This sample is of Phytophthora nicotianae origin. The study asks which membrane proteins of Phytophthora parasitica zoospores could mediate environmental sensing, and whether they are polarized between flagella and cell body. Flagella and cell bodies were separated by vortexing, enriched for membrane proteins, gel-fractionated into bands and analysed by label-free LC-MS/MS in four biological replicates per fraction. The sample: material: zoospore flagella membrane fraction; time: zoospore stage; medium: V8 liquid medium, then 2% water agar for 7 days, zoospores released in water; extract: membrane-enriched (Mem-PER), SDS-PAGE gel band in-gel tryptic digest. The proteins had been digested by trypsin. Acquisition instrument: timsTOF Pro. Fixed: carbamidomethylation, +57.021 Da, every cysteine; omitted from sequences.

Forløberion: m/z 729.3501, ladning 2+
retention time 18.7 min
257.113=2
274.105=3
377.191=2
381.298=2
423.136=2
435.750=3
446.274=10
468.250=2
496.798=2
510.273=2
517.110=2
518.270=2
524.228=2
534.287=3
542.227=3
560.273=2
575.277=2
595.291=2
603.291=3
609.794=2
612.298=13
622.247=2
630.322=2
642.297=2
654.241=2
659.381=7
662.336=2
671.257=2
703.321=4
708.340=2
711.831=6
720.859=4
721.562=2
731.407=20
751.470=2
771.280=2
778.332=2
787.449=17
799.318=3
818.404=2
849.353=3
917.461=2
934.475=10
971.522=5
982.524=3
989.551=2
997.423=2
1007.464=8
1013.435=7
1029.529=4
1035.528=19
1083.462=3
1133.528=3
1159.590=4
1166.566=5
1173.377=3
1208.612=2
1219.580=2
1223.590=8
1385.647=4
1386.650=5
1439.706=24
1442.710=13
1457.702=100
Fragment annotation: 446.27 -> y4; 518.27 -> y9^2+; 575.28 -> y10-17^2+; 603.29 -> y11-18^2+; 612.30 -> y11^2+; 659.38 -> y6; 671.26 -> b6; 787.45 -> y7; 799.32 -> b7; 849.35 -> b8-64; 917.46 -> y8-17; 934.48 -> y8; 1035.53 -> y9; 1083.46 -> b10; 1159.59 -> y11-64; 1166.57 -> y10; 1219.58 -> b12-64; 1223.59 -> y11; 1386.65 -> y12
Candidate sequences:
1. AYGMTM(+15.99)QNVASIR (99%)
Mods: oxidation on M6
Molecular formula: C60H100N18O20S2
Monoisotopic mass: 1456.6803 Da
Cleavages seen: 9 of 12
Measured neutral mass: 1456.686 Da
Order not fixed by the main ion series: N8-V9, S11-R13